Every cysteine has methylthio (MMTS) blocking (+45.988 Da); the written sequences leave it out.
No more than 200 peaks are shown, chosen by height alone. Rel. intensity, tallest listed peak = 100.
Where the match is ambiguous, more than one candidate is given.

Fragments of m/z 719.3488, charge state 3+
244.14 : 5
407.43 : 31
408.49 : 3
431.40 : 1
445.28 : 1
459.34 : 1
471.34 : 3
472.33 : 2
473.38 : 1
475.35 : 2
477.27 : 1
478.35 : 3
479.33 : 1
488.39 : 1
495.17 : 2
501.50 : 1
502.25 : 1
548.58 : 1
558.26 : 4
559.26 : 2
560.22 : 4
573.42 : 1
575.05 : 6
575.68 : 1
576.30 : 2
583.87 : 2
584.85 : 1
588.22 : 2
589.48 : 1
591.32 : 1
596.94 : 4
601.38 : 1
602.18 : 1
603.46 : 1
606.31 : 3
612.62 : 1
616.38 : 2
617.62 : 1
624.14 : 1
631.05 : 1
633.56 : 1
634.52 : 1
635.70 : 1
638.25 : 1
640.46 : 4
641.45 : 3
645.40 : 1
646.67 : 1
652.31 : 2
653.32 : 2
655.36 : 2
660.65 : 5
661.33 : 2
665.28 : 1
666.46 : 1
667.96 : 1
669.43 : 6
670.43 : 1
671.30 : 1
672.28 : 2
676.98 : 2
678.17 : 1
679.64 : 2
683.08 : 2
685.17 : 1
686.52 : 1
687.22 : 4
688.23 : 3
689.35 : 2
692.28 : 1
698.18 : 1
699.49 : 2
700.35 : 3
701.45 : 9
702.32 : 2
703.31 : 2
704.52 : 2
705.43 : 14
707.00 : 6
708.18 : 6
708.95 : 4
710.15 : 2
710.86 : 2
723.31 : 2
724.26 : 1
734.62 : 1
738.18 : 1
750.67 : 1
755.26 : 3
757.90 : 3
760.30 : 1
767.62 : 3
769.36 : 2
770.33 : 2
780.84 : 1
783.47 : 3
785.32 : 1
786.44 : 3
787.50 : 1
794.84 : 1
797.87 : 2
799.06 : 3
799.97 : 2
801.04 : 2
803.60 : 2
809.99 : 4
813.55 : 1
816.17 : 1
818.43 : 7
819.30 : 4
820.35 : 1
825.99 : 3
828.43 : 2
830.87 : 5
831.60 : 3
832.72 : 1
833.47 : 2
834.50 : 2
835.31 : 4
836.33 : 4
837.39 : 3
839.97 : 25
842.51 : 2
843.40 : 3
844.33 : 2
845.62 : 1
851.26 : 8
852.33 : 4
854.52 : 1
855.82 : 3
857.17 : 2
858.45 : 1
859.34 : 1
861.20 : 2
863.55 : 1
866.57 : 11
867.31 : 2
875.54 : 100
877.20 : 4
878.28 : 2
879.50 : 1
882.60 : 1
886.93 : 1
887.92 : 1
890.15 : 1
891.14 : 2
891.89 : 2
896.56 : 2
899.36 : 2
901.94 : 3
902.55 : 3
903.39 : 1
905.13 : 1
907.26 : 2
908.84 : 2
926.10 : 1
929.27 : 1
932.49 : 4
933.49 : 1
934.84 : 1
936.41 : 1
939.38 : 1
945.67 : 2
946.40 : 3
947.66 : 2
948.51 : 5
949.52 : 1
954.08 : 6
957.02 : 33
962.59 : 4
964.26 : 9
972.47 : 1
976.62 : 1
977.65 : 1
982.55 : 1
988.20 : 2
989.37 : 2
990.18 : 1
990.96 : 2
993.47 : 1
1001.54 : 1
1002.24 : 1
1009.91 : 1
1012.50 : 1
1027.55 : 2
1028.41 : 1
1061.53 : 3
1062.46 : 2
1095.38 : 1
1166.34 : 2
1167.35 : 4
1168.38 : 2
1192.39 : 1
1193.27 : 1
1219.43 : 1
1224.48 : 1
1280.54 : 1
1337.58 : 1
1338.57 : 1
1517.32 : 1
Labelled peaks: 244.14 is y2, 407.43 is y3, 408.49 is y3+i, 478.35 is y4, 479.33 is y4+i, 596.94 is y10²⁺, 705.43 is y6, 723.31 is b6, 724.26 is b6+i, 818.43 is y7, 819.30 is y7+i, 839.97 is b14²⁺, 851.26 is b7, 852.33 is b7+i, 866.57 is b15-H2O²⁺, 875.54 is b15²⁺, 932.49 is y8, 933.49 is y8+i, 946.40 is b8-H2O, 957.02 is b16²⁺, 962.59 is y16²⁺, 964.26 is b8, 1061.53 is y9, 1062.46 is y9+i
Putative peptide: TMDEFVQIMENLNLAYPK
Estimated confidence: 98%
Not ruled out: none
Modified residues: none
Theoretical neutral mass: 2155.0330 Da
Precursor error: -3.9 ppm
Explained intensity: 45%
Source protein: Persulfide dioxygenase ETHE1, mitochondrial (BEMITA_LOCUS11533, A0A9P0AK92)
Protein positions: 236-253
Protein's organism: Bemisia tabaci
Precursor neutral mass: 2155.025 Da

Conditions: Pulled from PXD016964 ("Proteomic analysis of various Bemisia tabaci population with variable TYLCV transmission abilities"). Sample: Bemisia tabaci. Recorded for this sample: material: whole adult insects; medium: cotton seedlings. Digestion enzyme: trypsin. MS instrument: LTQ Orbitrap Velos. Fragments were measured at unit resolution, so match them within 0.5 m/z.